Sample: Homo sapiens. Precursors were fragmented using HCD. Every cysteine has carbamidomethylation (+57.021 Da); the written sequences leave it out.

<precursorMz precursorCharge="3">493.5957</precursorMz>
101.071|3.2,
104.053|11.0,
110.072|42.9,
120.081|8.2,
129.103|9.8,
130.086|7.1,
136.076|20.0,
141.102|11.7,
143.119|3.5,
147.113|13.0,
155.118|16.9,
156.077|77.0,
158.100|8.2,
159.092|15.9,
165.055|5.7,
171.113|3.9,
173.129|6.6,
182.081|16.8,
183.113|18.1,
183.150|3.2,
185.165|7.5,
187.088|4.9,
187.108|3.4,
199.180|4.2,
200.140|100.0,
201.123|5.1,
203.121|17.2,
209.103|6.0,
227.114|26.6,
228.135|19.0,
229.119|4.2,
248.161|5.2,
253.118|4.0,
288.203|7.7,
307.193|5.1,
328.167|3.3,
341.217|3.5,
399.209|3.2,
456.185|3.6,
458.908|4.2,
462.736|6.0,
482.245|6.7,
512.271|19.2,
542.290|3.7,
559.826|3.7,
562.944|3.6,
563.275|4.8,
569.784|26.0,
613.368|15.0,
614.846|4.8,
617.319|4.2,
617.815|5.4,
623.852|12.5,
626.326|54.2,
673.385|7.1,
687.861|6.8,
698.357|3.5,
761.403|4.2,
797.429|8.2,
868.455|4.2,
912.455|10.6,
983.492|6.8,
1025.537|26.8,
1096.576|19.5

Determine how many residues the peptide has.
The peptide is 13 residues long.

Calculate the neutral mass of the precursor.
The neutral mass is 1477.765 Da, from (m/z − 1.00728) × 3.

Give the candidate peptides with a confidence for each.
NILDVARQLNDAH, 0.99

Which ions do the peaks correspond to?
101.071 [imm(Q)], 110.072 [imm(H)], 143.119 [int(VA-CO)], 156.077 [y1], 171.113 [int(VA)], 200.140 [a2], 201.123 [int(LD-CO)], 209.103 [y2-H2O], 227.114 [y2], 228.135 [b2], 229.119 [int(LD)], 341.217 [b3], 456.185 [y4], 462.736 [y8^2+], 512.271 [y9^2+], 569.784 [y10^2+], 617.319 [y11-H2O^2+], 617.815 [y11-NH3^2+], 626.326 [y11^2+]

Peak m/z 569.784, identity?
The peak at m/z 569.784 comes from y10^2+, that is, the last 10 residues (DVARQLNDAH), charge 2+.

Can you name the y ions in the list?
y1, y2, y4, y8, y9, y10 and y11.